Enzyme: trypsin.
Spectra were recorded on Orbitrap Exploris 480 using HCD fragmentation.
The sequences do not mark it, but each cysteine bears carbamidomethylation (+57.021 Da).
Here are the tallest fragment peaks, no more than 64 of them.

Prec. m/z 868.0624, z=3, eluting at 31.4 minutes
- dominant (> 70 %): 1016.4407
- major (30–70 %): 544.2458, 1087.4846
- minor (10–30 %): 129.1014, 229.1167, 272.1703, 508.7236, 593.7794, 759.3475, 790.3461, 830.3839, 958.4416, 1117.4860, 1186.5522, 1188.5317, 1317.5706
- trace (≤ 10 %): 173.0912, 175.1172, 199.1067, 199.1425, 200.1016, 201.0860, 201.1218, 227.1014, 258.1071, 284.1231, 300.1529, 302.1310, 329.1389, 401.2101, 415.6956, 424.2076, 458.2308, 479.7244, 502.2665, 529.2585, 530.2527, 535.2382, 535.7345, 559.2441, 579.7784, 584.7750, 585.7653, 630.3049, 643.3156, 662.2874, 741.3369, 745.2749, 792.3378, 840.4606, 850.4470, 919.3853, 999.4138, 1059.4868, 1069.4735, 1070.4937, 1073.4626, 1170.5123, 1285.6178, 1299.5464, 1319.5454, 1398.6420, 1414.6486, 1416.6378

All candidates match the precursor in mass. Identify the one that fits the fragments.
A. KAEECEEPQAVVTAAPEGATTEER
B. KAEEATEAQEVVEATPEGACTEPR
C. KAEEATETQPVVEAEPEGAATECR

KAEEATEAQEVVEATPEGACTEPR, choice B.

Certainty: confident, 99%
Interpreted peaks: 1016.4407 y9, 1087.4846 b10, 544.2458 b10^2+, 508.7236 y9^2+, 272.1703 y2, 1186.5522 b11, 1117.4860 y10, 790.3461 y7, 1188.5317 y11, 593.7794 b11^2+, 759.3475 b7, 958.4416 b9, 830.3839 b8, 1317.5706 y12, 229.1167 internal EV, 919.3853 y8, 1285.6178 b12, 479.7244 b9^2+, 529.2585 b5, 1299.5464 y12-H2O, 1416.6378 y13, 284.1231 internal PEG, 662.2874 y5, 630.3049 b6, 415.6956 b8^2+, 227.1014 internal PE, 173.0912 internal AT, 1170.5123 y11-H2O, 559.2441 y10^2+, 643.3156 b12^2+, 258.1071 internal QE, 199.1067 internal TP, 200.1016 internal AQ, 584.7750 b11-H2O^2+, 999.4138 y9-NH3, 585.7653 y11-H2O^2+, 300.1529 internal VEA, 401.2101 y3, 302.1310 internal EAT, 201.0860 internal AE, 201.1218 internal EV-CO, 535.7345 b10-NH3^2+, 1059.4868 a10, 1414.6486 b13, 535.2382 b10-H2O^2+, 199.1425 internal VV, 1069.4735 b10-H2O, 741.3369 b7-H2O, 175.1172 y1